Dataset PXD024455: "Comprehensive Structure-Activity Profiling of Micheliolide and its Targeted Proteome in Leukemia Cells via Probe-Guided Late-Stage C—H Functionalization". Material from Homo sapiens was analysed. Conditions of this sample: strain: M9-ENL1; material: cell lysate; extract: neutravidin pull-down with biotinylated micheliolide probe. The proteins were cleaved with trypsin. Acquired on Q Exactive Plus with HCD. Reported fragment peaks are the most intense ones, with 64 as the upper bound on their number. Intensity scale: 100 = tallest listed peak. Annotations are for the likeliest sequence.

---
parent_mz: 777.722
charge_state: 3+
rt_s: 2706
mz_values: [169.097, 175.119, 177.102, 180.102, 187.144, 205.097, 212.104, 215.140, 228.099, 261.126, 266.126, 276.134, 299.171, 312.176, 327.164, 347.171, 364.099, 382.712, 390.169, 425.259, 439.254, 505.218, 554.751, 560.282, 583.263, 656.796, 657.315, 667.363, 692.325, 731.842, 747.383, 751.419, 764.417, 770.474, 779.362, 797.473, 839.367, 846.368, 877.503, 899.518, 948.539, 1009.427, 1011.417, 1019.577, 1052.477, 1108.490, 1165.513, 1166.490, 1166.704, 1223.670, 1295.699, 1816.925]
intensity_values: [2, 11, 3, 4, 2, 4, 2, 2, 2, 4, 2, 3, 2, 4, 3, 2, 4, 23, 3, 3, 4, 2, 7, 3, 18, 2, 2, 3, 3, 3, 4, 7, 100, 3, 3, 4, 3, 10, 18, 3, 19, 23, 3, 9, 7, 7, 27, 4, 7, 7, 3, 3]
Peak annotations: 175.12 -> y1 | 177.10 -> internal GF-CO | 205.10 -> internal GF | 212.10 -> internal PN | 228.10 -> b3 | 276.13 -> internal GFA | 299.17 -> a4 | 312.18 -> y2 | 327.16 -> b4 | 347.17 -> internal GFAA | 382.71 -> y6++ | 425.26 -> y3 | 439.25 -> y7++ | 505.22 -> b9++ | 554.75 -> b10++ | 583.26 -> b11++ | 656.80 -> b12++ | 667.36 -> y5 | 692.33 -> b13++ | 747.38 -> y6-NH3 | 764.42 -> y6 | 846.37 -> b8 | 877.50 -> y7 | 948.54 -> y8 | 1009.43 -> b9 | 1019.58 -> y9 | 1108.49 -> b10 | 1165.51 -> b11 | 1223.67 -> y11
Top candidate: (ac)-AGGVM(ox)DKEYVGFAALPNQLHR
Confidence in the match: firm
Elemental formula: C103H159N29O31S | Calculated monoisotopic mass: 2330.1478 Da | Explained intensity: 81% | Bonds covered: 14 of 20 | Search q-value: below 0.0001 | Taxon: Homo sapiens